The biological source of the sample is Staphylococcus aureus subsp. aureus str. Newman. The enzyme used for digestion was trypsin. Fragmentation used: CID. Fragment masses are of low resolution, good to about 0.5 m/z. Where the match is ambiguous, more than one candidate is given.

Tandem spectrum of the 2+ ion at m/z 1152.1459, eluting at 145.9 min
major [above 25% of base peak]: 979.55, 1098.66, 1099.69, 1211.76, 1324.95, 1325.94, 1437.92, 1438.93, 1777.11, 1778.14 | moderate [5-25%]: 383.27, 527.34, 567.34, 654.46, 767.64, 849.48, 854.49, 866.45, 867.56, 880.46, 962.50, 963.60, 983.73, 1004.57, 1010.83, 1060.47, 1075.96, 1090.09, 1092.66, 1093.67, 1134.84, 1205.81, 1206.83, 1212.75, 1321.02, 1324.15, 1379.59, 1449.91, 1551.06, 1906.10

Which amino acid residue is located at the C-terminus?
Residue: lysine (K).

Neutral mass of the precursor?
In daltons, 2302.277, from (m/z − 1.00728) × 2.

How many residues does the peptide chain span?
Peptide length = 21 residues.

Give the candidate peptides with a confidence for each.
1) AIVNEPEILLLDESLSALDLK[+8.0142] (confidence 99%)

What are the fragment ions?
y16 = 1777.11; y12 = 1324.95; y10 = 1098.66; y11 = 1211.76; y16+i = 1778.14; y13 = 1437.92; y12+i = 1325.94; y13+i = 1438.93; y10+i = 1099.69; b9 = 979.55; y8 = 854.49; y6 = 654.46; y19^2 = 1060.47; b10 = 1092.66; y7 = 767.64; y11+i = 1212.75; b8 = 866.45; b11 = 1205.81; b10+i = 1093.67; y14 = 1551.06; y5 = 567.34; y9 = 983.73; b5 = 527.34; b11+i = 1206.83; y17 = 1906.10; b8-NH3 = 849.48; b13 = 1449.91; b12 = 1321.02; b9-NH3 = 962.50; y3 = 383.27; b8+i = 867.56; y18^2 = 1010.83

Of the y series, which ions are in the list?
y3, y5, y6, y7, y8, y9, y10, y11, y12, y13, y14, y16, y17, y18 and y19.

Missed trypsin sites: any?
The peptide contains none.

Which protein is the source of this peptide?
Spermidine/putrescine import ATP-binding protein PotA (potA, Q99V03), residues 148 to 168.